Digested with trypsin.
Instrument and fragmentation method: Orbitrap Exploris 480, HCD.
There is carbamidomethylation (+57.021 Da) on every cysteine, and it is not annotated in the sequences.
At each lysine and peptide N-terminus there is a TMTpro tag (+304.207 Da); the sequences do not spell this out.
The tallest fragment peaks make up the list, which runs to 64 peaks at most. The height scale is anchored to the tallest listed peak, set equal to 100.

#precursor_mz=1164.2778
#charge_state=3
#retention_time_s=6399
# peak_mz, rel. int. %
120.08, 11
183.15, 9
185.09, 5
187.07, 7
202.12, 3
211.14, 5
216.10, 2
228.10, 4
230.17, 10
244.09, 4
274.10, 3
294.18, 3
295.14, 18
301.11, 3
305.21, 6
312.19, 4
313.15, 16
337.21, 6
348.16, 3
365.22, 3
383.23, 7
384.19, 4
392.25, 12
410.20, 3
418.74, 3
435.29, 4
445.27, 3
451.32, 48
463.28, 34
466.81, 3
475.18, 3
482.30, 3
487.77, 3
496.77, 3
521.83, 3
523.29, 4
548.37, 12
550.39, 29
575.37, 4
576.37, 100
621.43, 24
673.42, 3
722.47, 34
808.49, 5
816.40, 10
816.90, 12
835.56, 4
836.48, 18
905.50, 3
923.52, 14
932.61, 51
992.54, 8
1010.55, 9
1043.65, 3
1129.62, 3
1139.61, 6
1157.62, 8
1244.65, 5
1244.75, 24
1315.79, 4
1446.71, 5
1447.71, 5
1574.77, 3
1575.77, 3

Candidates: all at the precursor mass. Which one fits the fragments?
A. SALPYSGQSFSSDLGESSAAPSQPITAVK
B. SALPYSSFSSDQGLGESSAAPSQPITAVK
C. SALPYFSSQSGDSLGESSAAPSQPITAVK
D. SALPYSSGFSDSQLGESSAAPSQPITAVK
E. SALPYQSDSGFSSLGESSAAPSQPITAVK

Candidate B, SALPYSSFSSDQGLGESSAAPSQPITAVK.

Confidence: confident, 99%
Ions assigned: imm F at 120.08, LP-CO internal at 183.15, PS internal at 185.09, GE internal at 187.07, LP internal at 211.14, SQ internal at 216.10, DQ internal at 244.09, GES internal at 274.10, PIT-H2O internal at 294.18, PSQ-H2O internal at 295.14, DQG internal at 301.11, cleaved tag at 305.21, PIT internal at 312.19, PSQ internal at 313.15, PYS internal at 348.16, PITA internal at 383.23, APSQ internal at 384.19, b1 at 392.25, PSQP internal at 410.20, a2 at 435.29, b2-H2O at 445.27, y1 at 451.32, b2 at 463.28, y6++ at 466.81, PITAV internal at 482.30, y7-H2O++ at 521.83, PSQPI internal at 523.29, a3 at 548.37, y2 at 550.39, b3 at 576.37, y3 at 621.43, b4 at 673.42, y4 at 722.47, a5 at 808.49, y5 at 835.56, b5 at 836.48, b6-H2O at 905.50, b6 at 923.52, y6 at 932.61, b7-H2O at 992.54, b7 at 1010.55, y7-NH3 at 1043.65, a8 at 1129.62, b8-H2O at 1139.61, b8 at 1157.62, b9 at 1244.65, y9 at 1244.75, y10 at 1315.79, b11 at 1446.71, b11 iso1 at 1447.71, b12 at 1574.77, b12 iso1 at 1575.77